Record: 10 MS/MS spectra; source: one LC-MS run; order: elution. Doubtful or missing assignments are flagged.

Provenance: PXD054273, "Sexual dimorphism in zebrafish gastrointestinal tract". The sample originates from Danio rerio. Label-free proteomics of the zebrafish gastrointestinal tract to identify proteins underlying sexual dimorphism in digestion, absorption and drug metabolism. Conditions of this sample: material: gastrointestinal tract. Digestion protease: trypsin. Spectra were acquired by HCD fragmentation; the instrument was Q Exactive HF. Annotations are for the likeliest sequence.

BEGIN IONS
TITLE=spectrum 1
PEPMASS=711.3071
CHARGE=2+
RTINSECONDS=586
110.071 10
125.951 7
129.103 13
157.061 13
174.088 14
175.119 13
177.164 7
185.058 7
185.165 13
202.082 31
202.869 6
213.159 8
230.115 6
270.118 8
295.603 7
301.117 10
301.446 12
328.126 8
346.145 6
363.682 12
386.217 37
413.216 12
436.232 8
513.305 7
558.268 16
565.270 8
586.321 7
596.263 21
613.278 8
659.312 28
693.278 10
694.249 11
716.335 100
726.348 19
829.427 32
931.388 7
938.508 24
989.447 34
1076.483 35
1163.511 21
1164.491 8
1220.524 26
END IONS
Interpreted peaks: a2 at 174.088, y1 at 175.119, b2-NH3 at 185.058, b2 at 202.082, b4-H2O at 328.126, y3 at 386.217, y4 at 558.268, y5 at 659.312, y6 at 716.335, y7 at 829.427, y8 at 989.447, y9 at 1076.483, y10 at 1163.511, y11 at 1220.524
Sequences that fit: {"NSGSSC(+57.02)IGTD(+57.02)PNR": "probable"}
Molecular formula: C53H88N20O24S
Share of listed intensity explained: 58%
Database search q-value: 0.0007

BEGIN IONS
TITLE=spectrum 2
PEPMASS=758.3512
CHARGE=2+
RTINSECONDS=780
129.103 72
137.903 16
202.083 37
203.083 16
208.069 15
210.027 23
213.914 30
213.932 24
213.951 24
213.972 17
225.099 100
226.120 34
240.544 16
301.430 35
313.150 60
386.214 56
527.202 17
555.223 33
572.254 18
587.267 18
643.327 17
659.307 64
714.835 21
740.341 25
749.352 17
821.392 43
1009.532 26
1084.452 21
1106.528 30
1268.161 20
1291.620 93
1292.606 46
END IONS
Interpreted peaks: b2 at 225.099, y13^2 at 714.835, precursor-H2O^2 at 749.352, y8 at 821.392, y10 at 1106.528, y12 at 1291.620
Sequences that fit: {"SHGQD(+57.02)LGTAGSC(+57.02)LR": "uncertain"}

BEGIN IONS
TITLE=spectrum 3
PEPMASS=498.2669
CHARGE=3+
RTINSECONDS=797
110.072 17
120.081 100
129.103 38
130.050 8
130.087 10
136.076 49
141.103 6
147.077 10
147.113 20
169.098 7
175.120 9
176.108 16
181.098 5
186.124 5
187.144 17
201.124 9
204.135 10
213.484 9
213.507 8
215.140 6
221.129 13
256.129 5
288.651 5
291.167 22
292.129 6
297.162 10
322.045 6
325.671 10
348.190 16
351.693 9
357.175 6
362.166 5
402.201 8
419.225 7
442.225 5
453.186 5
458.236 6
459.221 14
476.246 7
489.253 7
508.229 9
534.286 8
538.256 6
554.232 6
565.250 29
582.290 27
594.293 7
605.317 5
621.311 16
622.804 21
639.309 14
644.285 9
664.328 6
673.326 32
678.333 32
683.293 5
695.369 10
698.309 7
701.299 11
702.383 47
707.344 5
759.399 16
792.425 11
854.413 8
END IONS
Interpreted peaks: Imm-H at 110.072, y1-H2O at 129.103, y1-NH3 at 130.087, y1 at 147.113, y2-NH3 at 201.124, PAS internal at 256.129, y8^2 at 351.693, PAST internal at 357.175, AH(+57.02)QN internal at 508.229, y6 at 534.286, b5 at 565.250, b12-NH3^2 at 594.293, y7 at 605.317, b6 at 678.333, y8 at 702.383
Sequences that fit: {"GAH(+57.02)QNIIPASTGAAK": "outside chance", "(+57.02)-GAHQNIIPASTGAAK": "outside chance"}
These differ only in where the modification sits.

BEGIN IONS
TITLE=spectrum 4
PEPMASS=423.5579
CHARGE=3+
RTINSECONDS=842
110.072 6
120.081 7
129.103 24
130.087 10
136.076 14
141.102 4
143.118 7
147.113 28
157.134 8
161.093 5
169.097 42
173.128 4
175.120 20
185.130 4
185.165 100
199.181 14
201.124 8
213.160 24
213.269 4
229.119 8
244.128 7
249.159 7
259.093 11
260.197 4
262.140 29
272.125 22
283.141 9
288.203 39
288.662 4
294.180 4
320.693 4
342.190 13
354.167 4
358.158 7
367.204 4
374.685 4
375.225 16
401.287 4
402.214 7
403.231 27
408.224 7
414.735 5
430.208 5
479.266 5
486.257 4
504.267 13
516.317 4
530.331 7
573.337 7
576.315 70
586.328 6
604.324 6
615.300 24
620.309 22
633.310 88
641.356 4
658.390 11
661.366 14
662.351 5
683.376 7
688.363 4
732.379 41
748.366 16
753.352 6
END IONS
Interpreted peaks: Imm-H at 110.072, y1 at 175.120, y2 at 288.203, y3 at 403.231, y4 at 516.317, y5 at 573.337, y6 at 688.363, b7 at 753.352
Sequences that fit: {"KHTVDDGLDIR": "probable"}
Molecular formula: C53H89N17O19
Share of listed intensity explained: 12%
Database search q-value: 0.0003

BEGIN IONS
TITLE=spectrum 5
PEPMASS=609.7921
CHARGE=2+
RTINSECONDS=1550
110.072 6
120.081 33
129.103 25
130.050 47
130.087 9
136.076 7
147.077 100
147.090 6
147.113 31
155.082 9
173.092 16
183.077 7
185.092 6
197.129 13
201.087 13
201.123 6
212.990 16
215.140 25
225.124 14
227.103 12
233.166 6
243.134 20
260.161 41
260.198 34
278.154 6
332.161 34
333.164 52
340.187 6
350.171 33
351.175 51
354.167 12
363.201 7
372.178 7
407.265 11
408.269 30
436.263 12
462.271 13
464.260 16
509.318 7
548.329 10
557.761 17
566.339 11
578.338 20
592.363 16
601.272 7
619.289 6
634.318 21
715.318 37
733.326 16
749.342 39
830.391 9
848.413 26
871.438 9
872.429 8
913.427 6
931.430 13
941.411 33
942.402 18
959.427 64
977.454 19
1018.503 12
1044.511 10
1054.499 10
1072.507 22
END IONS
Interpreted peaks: Imm-F at 120.081, y1-NH3 at 130.050, y1 at 147.077, a2 at 173.092, b2-H2O at 183.077, b2 at 201.087, PE internal at 227.103, y2-NH3 at 243.134, y2 at 260.161, PEL internal at 340.187, y3-NH3 at 372.178, precursor-NH3^2 at 601.272, b5 at 619.289, b6-H2O at 715.318, b6 at 733.326, b7 at 830.391, y7 at 871.438, a8 at 931.430, b8-H2O at 941.411, b8-NH3 at 942.402, b8 at 959.427, y8 at 1018.503, a9 at 1044.511, b9-H2O at 1054.499, b9 at 1072.507
Sequences that fit: {"EAFDRNPELQ": "secure"}
Molecular formula: C52H79N15O19
Share of listed intensity explained: 45%
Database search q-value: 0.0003

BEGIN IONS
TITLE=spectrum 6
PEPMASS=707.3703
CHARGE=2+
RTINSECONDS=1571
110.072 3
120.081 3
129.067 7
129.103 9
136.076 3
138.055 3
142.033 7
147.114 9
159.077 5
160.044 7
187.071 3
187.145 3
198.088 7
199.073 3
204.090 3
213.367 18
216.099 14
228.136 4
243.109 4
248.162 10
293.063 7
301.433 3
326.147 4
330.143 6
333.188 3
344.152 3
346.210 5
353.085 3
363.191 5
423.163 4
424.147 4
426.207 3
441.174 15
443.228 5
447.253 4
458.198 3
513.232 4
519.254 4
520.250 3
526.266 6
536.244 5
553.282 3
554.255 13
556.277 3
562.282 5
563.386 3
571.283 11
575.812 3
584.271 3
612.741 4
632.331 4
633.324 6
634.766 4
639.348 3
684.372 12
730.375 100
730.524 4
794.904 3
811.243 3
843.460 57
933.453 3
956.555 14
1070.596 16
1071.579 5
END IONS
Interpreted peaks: b2 at 129.067, y1-H2O at 129.103, y1 at 147.114, AS internal at 159.077, AS(+27.99) internal at 187.071, b3-H2O at 198.088, b3 at 216.099, NI internal at 228.136, QN internal at 243.109, b4-H2O at 326.147, SQN internal at 330.143, b4 at 344.152, y4 at 346.210, b5-NH3 at 441.174, SQNI internal at 443.228, y5 at 447.253, b5 at 458.198, PAS(+27.99)TGA internal at 513.232, b6-H2O at 553.282, b6-NH3 at 554.255, y6 at 562.282, b6 at 571.283, y7 at 633.324, b7 at 684.372, y8 at 730.375, y9 at 843.460, y10 at 956.555, y11 at 1070.596
Sequences that fit: {"GASQNIIPAS(+27.99)TGAAK": "probable"}
Molecular formula: C59H100N18O22
Share of listed intensity explained: 69%
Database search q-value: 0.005

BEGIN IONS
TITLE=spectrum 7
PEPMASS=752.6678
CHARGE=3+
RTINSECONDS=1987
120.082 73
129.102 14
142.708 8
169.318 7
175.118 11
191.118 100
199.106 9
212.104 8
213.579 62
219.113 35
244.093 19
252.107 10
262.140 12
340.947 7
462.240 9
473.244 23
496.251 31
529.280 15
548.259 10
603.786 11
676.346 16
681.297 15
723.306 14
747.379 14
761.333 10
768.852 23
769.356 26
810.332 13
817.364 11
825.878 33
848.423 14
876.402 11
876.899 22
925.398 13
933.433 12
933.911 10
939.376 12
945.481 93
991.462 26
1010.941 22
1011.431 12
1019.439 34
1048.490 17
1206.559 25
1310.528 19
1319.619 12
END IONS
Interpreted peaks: Imm-F at 120.082, y1-H2O at 129.102, a2 at 191.118, NP internal at 212.104, b2 at 219.113, y2 at 262.140, y4 at 496.251, y11^2 at 603.786, y14^2 at 768.852, y14^2 13C at 769.356, y15-NH3^2 at 817.364, y15^2 at 825.878, y16^2 at 876.402, y16^2 13C at 876.899, y17^2 at 933.433, y8 at 991.462, y19-NH3^2 at 1010.941, y19^2 at 1019.439, y9 at 1048.490, y11 at 1206.559
Sequences that fit: {"AFGDNTNGC(+57.02)ISAGPHFNPHDK": "secure"}
Molecular formula: C96H138N30O32S
Share of listed intensity explained: 55%
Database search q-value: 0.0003

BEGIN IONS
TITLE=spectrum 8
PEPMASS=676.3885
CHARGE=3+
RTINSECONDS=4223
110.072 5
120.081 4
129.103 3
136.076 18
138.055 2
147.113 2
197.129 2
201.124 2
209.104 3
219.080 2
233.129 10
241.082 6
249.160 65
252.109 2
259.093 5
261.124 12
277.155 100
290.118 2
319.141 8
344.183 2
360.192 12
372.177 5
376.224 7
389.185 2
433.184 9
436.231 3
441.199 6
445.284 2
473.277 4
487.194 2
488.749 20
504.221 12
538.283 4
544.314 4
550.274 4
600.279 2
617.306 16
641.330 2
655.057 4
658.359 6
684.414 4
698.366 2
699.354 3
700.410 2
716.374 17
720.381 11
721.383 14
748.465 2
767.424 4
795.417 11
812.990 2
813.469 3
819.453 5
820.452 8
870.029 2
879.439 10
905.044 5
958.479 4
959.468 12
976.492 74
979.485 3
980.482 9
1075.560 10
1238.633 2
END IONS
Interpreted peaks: Imm-F at 120.081, y1-H2O at 129.103, y1 at 147.113, y2-NH3 at 201.124, b2 at 219.080, b3 at 290.118, y5 at 445.284, precursor-CH4SO^3 at 655.057, y13^2 at 684.414, y14^2 at 748.465, y15^2 at 812.990, y17^2 at 905.044
Sequences that fit: {"AM(+15.99)ALEKPQRPFLAILGGAK": "favoured"}

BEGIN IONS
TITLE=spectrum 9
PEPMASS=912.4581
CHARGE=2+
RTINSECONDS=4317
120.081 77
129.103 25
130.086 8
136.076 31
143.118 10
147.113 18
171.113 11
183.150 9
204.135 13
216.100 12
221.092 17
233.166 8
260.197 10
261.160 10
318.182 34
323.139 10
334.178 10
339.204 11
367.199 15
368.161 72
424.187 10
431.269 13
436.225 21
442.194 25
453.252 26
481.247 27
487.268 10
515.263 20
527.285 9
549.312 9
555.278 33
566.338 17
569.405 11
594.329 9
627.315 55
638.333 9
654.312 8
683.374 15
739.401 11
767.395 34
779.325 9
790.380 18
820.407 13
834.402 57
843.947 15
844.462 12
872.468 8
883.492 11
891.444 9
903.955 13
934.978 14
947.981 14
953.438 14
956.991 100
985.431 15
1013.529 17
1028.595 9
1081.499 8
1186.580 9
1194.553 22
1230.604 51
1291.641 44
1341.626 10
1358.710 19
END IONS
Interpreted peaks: Imm-F at 120.081, y1-H2O at 129.103, y1-NH3 at 130.086, Imm-Y at 136.076, a2 at 143.118, y1 at 147.113, b2 at 171.113, y2 at 204.135, GTG internal at 216.100, PLQ internal at 339.204, y3 at 367.199, YYP internal at 424.187, b6-H2O at 515.263, y5 at 627.315, y6 at 790.380, y7 at 953.438, y8 at 1081.499, y10 at 1291.641
Sequences that fit: {"GLGTGFPLQYYPYYGK": "secure"}
Molecular formula: C90H122N18O23
Share of listed intensity explained: 31%
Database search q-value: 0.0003

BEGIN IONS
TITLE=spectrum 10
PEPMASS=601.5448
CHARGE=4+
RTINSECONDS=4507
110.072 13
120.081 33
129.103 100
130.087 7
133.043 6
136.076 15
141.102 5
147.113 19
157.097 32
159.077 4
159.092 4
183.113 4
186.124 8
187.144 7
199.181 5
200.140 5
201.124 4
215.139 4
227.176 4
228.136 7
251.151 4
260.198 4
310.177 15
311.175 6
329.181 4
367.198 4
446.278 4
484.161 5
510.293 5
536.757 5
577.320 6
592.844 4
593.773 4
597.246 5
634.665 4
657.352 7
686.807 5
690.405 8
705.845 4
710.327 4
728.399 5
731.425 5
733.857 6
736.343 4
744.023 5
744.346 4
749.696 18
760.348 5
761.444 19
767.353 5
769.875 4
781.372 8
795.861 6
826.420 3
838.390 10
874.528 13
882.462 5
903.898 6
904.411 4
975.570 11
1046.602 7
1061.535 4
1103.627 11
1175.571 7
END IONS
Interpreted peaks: Imm-H at 110.072, Imm-F at 120.081, a2 at 129.103, y1-NH3 at 130.087, Imm-C(cam) at 133.043, Imm-Y at 136.076, y1 at 147.113, b2 at 157.097, SL-H2O internal at 183.113, LL-CO internal at 199.181, SL internal at 201.124, LL internal at 227.176, HL internal at 251.151, y2 at 310.177, y5^2 at 329.181, DAC(+57.02)H internal at 484.161, y4 at 510.293, y6 at 728.399, y12^2 at 733.857, y19^3 at 749.696, b15^2 at 838.390, y15^2 at 882.462, y9 at 1061.535, y10 at 1175.571
Sequences that fit: {"GVDAC(+57.02)HLLAPH(+57.02)NADFAFSLYK": "favoured"}